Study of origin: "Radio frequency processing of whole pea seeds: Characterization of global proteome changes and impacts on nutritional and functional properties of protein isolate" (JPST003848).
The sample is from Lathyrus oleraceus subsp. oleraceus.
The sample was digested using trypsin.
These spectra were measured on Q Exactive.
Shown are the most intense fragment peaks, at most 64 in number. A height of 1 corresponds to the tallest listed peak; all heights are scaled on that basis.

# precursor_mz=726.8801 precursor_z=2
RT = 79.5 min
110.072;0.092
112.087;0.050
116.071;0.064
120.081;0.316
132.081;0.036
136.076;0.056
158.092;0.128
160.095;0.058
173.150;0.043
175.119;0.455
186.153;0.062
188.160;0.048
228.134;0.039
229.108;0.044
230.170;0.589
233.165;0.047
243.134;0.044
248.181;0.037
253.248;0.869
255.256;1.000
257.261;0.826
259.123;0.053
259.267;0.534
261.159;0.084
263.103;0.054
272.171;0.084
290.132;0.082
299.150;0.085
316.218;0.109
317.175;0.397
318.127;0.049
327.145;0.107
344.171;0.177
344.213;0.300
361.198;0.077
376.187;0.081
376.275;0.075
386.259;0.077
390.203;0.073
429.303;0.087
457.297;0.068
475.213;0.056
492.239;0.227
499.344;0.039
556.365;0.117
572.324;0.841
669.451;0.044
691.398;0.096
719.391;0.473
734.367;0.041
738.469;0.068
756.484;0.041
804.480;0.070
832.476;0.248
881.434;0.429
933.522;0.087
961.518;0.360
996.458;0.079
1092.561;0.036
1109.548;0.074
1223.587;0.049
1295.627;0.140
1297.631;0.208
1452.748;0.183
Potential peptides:
#1 [TMT6plex]-NLDFLEMWR	almost certain
Modifications: a TMT 6/10/11-plex tag on the N-terminus
Chemical formula: C64[13C]4H102N15[15N]O17S
Calculated mass: 1451.7434 Da
Explained intensity: 50%
Bond coverage: 8 of 8
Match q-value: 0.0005
Precursor neutral mass: 1451.746 Da
Matched peaks: y1 175.12, y2 361.20, y3 492.24, y5 734.37, y6 881.43, y7 996.46, y8 1109.55, b1 344.21, b2 457.30, b3 572.32, b4 719.39, b5 832.48, b6 961.52, b7 1092.56, y1-NH3 158.09, y2-NH3 344.17, y3-NH3 475.21, a1 316.22, a2 429.30, a4 691.40, a5 804.48, a6 933.52, precursor 1452.75, int(LDF) 376.19, int(FLE) 390.20, Imm-R-NH3 112.09, Imm-F 120.08, cleaved tag 230.17